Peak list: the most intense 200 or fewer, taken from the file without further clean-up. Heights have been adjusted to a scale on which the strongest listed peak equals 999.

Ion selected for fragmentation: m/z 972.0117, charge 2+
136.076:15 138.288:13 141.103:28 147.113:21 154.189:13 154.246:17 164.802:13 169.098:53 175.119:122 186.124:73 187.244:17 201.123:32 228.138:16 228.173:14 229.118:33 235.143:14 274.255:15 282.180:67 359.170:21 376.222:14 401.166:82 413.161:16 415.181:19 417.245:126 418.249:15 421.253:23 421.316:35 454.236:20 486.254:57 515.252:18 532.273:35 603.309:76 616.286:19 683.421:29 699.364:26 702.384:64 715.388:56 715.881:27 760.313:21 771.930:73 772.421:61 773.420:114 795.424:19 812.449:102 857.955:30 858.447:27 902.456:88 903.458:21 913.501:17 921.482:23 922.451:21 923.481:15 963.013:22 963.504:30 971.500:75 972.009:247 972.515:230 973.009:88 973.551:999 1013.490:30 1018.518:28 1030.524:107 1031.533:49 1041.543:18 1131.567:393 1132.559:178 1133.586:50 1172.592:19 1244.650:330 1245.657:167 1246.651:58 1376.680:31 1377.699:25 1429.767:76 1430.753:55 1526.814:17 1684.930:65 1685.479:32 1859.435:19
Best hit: VEGDLK[Carbamidomethyl]LTQEAVADLER, fairly confident
PTMs: carbamidomethylation on K6
Matched intensity: 56%
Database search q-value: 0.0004
Observed mass: 1942.009 Da
Assigned peaks:
  175.119 y1
  201.123 a2
  229.118 b2
  401.166 b4
  415.181 EGDL internal
  417.245 y3
  418.249 y3 iso1
  515.252 y4-NH3
  532.273 y4
  603.309 y5
  699.364 b6
  702.384 y6
  715.388 y12(2+)
  771.930 y13(2+)
  773.420 y7
  795.424 b7-NH3
  812.449 b7
  857.955 y15(2+)
  902.456 y8
  903.458 y8 iso1
  913.501 b8
  963.013 precursor-H2O(2+)
  963.504 precursor-NH3(2+)
  972.009 precursor(2+)
  972.515 precursor(2+) iso1
  973.009 precursor(2+) iso2
  1013.490 y9-NH3
  1030.524 y9
  1031.533 y9 iso1
  1041.543 b9
  1131.567 y10
  1244.650 y11
  1245.657 y11 iso1
  1246.651 y11 iso2
  1429.767 y12

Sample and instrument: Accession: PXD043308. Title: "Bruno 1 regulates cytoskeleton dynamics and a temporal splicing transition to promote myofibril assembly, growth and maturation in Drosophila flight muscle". Organism of origin: Drosophila melanogaster. The sample: material: flight muscle. Digested with trypsin. Spectra from Q Exactive HF, fragmentation method HCD.